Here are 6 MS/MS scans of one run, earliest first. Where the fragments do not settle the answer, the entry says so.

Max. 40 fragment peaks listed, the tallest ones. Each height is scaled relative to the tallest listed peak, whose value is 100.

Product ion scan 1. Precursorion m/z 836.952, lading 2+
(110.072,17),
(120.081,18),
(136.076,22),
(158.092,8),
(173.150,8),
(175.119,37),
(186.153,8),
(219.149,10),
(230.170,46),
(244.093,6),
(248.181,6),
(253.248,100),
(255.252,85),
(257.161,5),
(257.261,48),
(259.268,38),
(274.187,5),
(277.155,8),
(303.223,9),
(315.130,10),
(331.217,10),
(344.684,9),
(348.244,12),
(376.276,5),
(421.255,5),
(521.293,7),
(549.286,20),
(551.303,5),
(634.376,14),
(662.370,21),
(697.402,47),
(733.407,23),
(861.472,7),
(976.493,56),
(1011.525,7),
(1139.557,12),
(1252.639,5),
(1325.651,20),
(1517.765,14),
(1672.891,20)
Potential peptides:
1. [+229.1629]-TW[+31.9898]LAQDYLFVR [highly likely]
Residues whose order the peaks leave open: none
Annotation: {"immonium F": 120.081, "immonium Y": 136.076, "y1-17": 158.092, "y1": 175.119, "whole tag": 230.170, "internal QD": 244.093, "y2-17": 257.161, "y2": 274.187, "internal YL": 277.155, "a1": 303.223, "internal AQD": 315.130, "b1": 331.217, "y3": 421.255, "a2": 521.293, "b2": 549.286, "a3": 634.376, "b3": 662.370, "y5": 697.402, "b4": 733.407, "b5": 861.472, "b6": 976.493, "y8": 1011.525, "b7": 1139.557, "b8": 1252.639, "y10-17": 1325.651, "parent": 1672.891}

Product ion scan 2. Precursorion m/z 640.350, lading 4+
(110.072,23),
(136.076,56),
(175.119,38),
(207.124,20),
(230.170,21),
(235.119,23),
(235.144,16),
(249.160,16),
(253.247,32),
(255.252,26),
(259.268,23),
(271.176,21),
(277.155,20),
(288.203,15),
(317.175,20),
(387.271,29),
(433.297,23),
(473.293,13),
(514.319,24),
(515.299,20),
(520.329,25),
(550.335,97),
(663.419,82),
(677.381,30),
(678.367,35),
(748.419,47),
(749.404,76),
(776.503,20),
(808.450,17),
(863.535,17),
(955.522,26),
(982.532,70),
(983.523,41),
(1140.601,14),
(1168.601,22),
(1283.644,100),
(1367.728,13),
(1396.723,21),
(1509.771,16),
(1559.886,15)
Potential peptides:
1. [+229.1629]-N[+0.9840]GIYAPHWNINANSLLYVIR [more likely than not]
2. [+229.1629]-NGIYAPHWN[+0.9840]INANSLLYVIR [less likely]
These differ only in where the modification sits.
Annotation for the first candidate: {"immonium H": 110.072, "immonium Y": 136.076, "y1": 175.119, "internal PH-28": 207.124, "whole tag": 230.170, "internal PH": 235.119, "internal IY-28": 249.160, "y2-17": 271.176, "internal IY": 277.155, "y2": 288.203, "y3": 387.271, "b3": 515.299, "y4": 550.335, "y5": 663.419, "b4": 678.367, "b5": 749.404, "y6": 776.503, "y7": 863.535, "a7": 955.522, "b7": 983.523, "b9": 1283.644, "b10": 1396.723}

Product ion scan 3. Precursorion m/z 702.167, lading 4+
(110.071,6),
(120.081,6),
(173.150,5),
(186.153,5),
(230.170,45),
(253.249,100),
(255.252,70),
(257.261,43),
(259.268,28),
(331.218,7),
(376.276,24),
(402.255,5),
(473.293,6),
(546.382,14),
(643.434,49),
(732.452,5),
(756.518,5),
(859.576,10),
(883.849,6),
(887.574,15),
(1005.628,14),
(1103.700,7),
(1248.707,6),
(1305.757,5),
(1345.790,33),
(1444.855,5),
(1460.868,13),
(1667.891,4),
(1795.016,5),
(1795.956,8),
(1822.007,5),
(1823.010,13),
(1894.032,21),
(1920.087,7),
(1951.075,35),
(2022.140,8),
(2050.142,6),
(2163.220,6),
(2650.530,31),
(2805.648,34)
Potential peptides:
1. [+229.1629]-TAAGK[+229.1629]PFVDVLNEAGVLPGIK[+229.1629] with a sodium ion in place of a proton (+21.982 Da) (unlocalised) [highly likely]
Annotation: {"immonium F": 120.081, "whole tag": 230.170, "b1": 331.218, "y1": 376.276, "b2": 402.255, "b3": 473.293, "y3": 546.382, "y4": 643.434, "y5": 756.518, "a5": 859.576, "b5": 887.574, "y10": 1248.707, "b9": 1345.790, "b10": 1444.855, "y12": 1460.868, "a13": 1795.016, "b13": 1823.010, "b14": 1894.032, "b15": 1951.075, "a16": 2022.140, "b16": 2050.142, "b17": 2163.220, "parent": 2805.648}

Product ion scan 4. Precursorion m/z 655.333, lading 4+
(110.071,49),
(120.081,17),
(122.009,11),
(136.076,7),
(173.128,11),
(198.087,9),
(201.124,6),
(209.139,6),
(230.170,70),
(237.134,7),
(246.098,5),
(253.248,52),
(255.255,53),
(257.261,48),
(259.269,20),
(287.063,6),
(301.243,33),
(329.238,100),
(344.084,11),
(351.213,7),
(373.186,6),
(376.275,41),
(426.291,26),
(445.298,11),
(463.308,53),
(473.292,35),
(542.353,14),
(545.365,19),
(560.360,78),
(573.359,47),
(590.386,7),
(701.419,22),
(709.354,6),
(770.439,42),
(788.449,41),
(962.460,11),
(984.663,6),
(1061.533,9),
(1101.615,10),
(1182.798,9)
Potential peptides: not identified

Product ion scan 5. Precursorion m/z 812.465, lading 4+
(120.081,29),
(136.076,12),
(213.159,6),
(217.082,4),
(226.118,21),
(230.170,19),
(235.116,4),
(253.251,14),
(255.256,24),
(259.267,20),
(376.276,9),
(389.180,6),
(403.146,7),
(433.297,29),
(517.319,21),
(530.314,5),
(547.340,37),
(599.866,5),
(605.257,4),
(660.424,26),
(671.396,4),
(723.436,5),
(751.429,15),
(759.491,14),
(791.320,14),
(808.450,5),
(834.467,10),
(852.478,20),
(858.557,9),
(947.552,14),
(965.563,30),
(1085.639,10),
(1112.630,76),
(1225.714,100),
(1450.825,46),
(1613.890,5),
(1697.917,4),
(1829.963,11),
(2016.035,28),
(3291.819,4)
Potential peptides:
1. [+229.1629]-SK[+72.0211]PHTLFLPQYTDADFILVVLNGK[+229.1629] [more likely than not]
Annotation: {"immonium F": 120.081, "immonium Y": 136.076, "internal LV": 213.159, "internal TD": 217.082, "internal PQ": 226.118, "whole tag": 230.170, "y1": 376.276, "internal PQY": 389.180, "internal TDAD": 403.146, "y2": 433.297, "b2": 517.319, "y3-17": 530.314, "y3": 547.340, "internal PQYTD": 605.257, "y4": 660.424, "a4": 723.436, "b4": 751.429, "y5": 759.491, "b5-18": 834.467, "b5": 852.478, "y6": 858.557, "b6-18": 947.552, "b6": 965.563, "b7": 1112.630, "b8": 1225.714, "b10": 1450.825, "b11": 1613.890, "b12-17": 1697.917, "b13": 1829.963, "b15": 2016.035}

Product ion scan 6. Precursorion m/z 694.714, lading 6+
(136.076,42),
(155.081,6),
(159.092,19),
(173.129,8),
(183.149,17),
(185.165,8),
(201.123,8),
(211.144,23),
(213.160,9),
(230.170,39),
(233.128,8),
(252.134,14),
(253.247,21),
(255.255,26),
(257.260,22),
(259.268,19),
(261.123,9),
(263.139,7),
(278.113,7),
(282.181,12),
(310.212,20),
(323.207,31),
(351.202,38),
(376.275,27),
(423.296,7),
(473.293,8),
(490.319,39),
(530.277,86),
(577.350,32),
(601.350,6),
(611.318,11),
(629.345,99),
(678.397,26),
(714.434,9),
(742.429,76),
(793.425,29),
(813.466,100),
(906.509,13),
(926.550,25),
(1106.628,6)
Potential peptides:
1. [+229.1629]-QGDVIAIPPGVPYWTYNYGNTPLVIVSLLDTSNK[+229.1629] [about even]
Annotation: {"immonium Y": 136.076, "internal PG": 155.081, "immonium W": 159.092, "internal SL-28": 173.129, "internal IP-28": 183.149, "internal VI-28": 185.165, "internal SL": 201.123, "internal IP": 211.144, "internal VI": 213.160, "whole tag": 230.170, "internal PY-28": 233.128, "internal PPG": 252.134, "internal PY": 261.123, "internal YN": 278.113, "internal AIP": 282.181, "internal PLV": 310.212, "internal PPGV": 351.202, "y1": 376.275, "internal PLVI": 423.296, "y2-17": 473.293, "y2": 490.319, "b3": 530.277, "y3": 577.350, "a4": 601.350, "internal PPGVPY": 611.318, "b4": 629.345, "y4": 678.397, "a5": 714.434, "b5": 742.429, "y5": 793.425, "b6": 813.466, "y6": 906.509, "b7": 926.550, "y8": 1106.628}

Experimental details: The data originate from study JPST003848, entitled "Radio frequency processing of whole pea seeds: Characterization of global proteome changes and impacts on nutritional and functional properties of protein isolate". The biological source of the sample is Lathyrus oleraceus subsp. oleraceus. Experimental condition: material: seed protein isolate. Enzyme used for proteolysis: trypsin. MS used: Q Exactive.